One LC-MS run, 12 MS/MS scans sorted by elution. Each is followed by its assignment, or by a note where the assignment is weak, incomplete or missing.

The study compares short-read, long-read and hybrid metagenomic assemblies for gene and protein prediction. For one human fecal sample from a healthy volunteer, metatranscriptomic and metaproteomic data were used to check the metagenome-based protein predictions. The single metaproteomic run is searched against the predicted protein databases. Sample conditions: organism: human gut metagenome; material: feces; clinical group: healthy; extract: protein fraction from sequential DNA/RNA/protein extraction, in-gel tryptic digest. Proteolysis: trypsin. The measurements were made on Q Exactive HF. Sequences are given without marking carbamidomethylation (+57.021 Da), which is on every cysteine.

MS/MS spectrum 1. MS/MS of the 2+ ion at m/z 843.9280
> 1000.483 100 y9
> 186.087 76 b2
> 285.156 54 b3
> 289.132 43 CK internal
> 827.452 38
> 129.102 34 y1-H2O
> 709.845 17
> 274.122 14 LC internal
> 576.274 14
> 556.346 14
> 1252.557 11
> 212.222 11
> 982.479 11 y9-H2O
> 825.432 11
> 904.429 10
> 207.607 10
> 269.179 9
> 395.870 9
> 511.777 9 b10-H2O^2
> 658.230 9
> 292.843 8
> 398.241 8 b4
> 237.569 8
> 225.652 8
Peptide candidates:
- GQVLCKPGSITCHTK isolated at M+1 (90%)
Modifications: only the fixed ones; Explained intensity: 65%; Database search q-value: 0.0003

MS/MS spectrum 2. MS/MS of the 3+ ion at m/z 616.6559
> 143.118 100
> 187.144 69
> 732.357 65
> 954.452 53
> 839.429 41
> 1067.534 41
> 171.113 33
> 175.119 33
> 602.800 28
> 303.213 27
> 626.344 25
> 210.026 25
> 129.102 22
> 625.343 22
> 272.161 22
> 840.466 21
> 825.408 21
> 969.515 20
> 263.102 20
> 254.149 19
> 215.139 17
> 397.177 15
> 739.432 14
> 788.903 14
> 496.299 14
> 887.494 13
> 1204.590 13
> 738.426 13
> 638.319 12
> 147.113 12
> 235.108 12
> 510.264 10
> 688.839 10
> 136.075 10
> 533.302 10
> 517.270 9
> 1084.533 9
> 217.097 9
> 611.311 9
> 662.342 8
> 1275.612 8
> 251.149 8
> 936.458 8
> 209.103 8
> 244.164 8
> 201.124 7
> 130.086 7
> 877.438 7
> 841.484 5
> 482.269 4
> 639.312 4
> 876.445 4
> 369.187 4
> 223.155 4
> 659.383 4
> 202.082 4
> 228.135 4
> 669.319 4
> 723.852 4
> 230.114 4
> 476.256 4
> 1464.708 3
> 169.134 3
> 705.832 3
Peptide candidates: no reliable match

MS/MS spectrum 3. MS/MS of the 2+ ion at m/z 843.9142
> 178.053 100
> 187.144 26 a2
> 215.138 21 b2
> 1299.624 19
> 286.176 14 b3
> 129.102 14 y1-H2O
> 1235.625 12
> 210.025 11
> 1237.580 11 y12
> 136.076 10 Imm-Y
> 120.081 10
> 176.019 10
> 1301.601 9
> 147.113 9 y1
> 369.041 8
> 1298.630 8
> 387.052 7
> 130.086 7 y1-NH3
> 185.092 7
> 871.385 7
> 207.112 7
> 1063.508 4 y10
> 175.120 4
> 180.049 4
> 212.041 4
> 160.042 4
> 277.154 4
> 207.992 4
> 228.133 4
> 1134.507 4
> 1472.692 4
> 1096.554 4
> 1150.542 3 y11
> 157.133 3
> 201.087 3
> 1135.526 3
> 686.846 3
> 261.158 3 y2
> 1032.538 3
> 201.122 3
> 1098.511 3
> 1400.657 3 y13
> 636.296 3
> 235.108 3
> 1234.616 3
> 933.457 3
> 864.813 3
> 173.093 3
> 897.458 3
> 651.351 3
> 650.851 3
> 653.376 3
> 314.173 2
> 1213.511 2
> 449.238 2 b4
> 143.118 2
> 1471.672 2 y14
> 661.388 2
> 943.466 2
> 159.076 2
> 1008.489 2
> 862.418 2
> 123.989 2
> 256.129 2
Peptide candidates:
- TIAYSSGTSSEDILNK isolated at M+1 (90%)
Modifications: none; Explained intensity: 29%; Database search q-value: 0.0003

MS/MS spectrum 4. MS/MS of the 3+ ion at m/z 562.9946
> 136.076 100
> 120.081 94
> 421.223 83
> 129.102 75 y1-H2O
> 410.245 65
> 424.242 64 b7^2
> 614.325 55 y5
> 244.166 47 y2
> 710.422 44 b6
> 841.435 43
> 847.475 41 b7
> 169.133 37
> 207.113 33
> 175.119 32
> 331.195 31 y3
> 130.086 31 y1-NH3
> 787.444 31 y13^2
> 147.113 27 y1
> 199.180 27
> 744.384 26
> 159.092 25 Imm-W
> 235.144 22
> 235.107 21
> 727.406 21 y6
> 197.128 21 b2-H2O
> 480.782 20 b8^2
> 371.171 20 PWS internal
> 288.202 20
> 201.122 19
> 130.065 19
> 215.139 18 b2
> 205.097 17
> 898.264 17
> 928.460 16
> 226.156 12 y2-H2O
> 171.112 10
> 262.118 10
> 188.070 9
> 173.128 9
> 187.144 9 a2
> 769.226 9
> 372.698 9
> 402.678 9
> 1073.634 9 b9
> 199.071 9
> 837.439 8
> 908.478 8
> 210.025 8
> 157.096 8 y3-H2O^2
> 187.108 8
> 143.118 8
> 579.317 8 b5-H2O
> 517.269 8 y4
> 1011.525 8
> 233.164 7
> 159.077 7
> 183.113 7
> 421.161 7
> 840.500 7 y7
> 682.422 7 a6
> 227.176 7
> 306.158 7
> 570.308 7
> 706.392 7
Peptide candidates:
- ITERPLHILPWSPK (99%)
Modifications: none; Explained intensity: 42%; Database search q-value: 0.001; Cleavage: one end was not made by the enzyme

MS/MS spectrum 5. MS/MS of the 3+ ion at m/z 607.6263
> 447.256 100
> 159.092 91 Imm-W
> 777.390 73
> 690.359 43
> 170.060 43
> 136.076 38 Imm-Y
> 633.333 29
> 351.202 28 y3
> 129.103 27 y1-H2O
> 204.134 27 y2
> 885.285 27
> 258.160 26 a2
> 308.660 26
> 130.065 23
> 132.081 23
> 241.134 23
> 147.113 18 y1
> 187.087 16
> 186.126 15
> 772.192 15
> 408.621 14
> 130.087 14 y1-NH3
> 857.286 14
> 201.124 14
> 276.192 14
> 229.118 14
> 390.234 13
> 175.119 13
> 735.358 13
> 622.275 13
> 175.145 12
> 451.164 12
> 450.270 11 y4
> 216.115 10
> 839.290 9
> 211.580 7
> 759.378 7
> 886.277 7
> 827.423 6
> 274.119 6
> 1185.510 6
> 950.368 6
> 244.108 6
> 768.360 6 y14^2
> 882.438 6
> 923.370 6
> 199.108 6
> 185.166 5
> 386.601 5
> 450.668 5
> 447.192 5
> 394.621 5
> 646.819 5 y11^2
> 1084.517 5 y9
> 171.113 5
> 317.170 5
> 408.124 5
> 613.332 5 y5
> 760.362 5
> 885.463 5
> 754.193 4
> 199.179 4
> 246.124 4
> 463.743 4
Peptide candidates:
- WVGADHADDIQYVFGK (99%)
Modifications: none; Explained intensity: 29%; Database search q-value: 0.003

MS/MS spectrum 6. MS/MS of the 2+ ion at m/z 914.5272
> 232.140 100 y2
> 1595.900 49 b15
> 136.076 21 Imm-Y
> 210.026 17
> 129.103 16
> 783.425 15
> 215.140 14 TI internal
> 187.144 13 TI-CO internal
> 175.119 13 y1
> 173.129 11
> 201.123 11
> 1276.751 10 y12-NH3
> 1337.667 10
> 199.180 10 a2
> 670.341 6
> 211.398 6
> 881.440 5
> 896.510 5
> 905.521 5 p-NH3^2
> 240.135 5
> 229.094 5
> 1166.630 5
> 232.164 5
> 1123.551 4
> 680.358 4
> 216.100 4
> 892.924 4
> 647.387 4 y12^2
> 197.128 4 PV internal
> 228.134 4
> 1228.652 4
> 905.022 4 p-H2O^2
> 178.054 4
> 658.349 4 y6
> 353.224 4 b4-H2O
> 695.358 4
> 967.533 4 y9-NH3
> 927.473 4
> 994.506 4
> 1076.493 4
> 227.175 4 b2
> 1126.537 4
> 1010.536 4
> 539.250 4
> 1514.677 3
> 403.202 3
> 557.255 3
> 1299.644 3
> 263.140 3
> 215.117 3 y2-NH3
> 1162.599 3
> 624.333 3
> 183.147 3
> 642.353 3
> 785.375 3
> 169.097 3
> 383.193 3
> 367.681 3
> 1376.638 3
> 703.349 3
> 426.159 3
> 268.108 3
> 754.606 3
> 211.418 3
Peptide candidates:
- LIGSYPVIGIRPTIDGR isolated at M+1 (70%)

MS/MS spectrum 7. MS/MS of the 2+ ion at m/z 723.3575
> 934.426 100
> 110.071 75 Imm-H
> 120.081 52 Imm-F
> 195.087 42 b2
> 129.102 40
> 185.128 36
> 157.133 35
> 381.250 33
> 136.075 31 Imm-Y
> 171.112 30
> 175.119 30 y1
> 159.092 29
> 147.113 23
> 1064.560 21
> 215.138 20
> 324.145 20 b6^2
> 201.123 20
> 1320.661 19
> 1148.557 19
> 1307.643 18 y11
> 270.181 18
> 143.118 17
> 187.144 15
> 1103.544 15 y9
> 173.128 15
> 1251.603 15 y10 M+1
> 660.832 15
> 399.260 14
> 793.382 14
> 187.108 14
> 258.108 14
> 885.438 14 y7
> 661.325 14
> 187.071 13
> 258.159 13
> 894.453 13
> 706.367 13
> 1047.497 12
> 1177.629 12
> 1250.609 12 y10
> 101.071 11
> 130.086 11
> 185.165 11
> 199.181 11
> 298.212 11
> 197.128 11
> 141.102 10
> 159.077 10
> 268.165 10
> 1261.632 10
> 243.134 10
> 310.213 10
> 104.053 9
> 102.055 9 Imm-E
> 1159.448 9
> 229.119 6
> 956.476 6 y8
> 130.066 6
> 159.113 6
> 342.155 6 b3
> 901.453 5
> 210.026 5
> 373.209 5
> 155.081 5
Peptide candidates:
- HGFFASYEAFIR isolated at M+1 (99%)
Modifications: none; Explained intensity: 29%; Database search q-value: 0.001

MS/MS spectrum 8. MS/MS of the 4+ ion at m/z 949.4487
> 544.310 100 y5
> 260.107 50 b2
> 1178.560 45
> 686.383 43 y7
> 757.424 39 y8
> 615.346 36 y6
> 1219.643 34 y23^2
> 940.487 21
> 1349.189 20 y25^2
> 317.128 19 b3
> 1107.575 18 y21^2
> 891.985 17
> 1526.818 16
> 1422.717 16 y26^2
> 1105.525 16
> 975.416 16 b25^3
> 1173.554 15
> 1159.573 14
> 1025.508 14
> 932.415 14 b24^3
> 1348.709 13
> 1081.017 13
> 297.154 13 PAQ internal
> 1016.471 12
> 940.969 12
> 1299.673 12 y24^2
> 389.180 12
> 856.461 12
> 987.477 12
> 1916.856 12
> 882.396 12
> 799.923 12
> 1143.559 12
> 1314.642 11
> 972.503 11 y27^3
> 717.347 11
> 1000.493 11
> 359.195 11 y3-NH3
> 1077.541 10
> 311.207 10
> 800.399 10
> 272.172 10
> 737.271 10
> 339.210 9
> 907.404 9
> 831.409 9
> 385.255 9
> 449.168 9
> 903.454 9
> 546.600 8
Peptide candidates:
- CVGCNQCAFVCSHATIRPFQ[+0.9840]LTADELAAAPAQTK isolated at M+1 (80%)
- CVGCNQCAFVCSHATIRPFQLTADELAAAPAQTK isolated at M+2 (5%)
Deamidation and a 13C precursor both add about 1 Da.

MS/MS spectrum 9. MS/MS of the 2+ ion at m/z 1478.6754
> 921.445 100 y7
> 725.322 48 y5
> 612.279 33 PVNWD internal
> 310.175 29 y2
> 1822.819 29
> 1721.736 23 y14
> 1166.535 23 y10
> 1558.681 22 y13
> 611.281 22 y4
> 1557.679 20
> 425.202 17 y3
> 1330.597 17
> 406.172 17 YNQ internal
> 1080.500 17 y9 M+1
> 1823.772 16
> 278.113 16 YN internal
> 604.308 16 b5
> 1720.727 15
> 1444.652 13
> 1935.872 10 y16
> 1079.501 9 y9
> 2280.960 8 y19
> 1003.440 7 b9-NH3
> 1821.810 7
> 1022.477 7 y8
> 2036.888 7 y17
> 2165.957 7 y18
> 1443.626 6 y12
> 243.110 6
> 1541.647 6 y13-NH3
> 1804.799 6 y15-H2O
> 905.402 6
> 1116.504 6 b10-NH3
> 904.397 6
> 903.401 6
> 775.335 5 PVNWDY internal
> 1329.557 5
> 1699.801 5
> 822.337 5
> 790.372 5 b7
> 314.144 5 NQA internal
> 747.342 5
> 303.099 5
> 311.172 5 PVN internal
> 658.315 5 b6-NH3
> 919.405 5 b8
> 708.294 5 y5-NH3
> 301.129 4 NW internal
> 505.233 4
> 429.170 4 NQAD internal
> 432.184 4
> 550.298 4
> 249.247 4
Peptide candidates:
- VVYNQADETLTYN[+0.9840]NYSGTPVNWDYK isolated at M+1 (50%)
- VVYNQADETLTYNN[+0.9840]YSGTPVNWDYK isolated at M+1 (35%)

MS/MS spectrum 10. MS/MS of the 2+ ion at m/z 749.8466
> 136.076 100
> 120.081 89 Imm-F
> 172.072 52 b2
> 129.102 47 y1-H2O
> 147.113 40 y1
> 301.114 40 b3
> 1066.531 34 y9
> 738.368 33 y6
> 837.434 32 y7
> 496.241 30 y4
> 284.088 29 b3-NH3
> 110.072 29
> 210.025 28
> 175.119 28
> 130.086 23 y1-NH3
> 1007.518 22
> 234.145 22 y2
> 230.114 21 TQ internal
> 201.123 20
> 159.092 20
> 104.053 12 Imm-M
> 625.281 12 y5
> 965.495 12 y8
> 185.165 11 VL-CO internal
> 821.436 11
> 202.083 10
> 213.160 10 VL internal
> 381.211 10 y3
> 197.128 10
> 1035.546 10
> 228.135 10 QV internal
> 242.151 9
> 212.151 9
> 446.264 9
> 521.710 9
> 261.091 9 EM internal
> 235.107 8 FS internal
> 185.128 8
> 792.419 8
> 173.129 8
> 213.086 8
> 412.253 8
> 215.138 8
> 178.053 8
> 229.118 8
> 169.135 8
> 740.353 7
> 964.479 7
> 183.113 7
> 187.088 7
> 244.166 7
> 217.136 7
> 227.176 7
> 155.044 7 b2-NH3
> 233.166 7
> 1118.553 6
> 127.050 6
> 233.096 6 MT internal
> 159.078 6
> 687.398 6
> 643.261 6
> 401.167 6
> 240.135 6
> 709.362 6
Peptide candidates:
- GNEMTQVLEDFSK isolated at M+1 (99%)
Modifications: none; Explained intensity: 55%; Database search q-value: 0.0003

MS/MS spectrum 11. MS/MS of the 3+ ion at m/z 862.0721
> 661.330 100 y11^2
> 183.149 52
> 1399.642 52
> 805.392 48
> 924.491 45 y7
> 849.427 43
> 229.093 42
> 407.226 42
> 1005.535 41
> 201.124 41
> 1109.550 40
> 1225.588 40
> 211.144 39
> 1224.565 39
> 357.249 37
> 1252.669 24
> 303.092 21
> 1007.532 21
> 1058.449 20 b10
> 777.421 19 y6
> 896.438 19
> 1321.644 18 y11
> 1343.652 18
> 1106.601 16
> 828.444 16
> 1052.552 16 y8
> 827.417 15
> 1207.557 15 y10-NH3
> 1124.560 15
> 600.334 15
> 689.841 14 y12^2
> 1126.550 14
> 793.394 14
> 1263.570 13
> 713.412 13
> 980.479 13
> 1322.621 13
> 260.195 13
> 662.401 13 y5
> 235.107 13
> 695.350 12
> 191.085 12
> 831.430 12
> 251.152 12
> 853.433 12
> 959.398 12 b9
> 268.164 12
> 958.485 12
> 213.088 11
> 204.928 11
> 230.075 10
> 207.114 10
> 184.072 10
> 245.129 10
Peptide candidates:
- KDEGDEVEGVFGPN[+0.9840]GQFDLNFIR isolated at M+1 (90%)
Modifications: deamidation on N14; Explained intensity: 21%

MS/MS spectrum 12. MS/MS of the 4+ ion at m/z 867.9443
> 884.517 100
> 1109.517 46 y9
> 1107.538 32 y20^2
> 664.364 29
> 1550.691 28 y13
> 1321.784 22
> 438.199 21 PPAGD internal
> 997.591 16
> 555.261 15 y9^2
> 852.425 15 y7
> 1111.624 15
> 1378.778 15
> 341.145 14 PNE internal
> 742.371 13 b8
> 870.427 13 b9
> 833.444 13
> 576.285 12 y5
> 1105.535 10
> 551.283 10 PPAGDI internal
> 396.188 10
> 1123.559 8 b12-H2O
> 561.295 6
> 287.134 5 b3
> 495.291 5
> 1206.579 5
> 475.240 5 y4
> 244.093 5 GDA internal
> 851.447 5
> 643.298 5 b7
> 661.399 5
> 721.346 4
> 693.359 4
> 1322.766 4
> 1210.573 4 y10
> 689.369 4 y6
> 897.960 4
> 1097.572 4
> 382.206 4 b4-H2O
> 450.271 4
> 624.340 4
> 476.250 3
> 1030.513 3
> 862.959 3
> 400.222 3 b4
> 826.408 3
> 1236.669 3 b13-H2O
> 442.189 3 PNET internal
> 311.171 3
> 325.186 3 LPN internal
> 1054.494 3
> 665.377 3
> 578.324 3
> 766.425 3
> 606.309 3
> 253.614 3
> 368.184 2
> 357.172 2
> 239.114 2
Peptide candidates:
- SAQLGDAVQLASLPPAGDILPNETPCYITGWGR isolated at M+1 (90%)
Modifications: only the fixed ones; Explained intensity: 46%; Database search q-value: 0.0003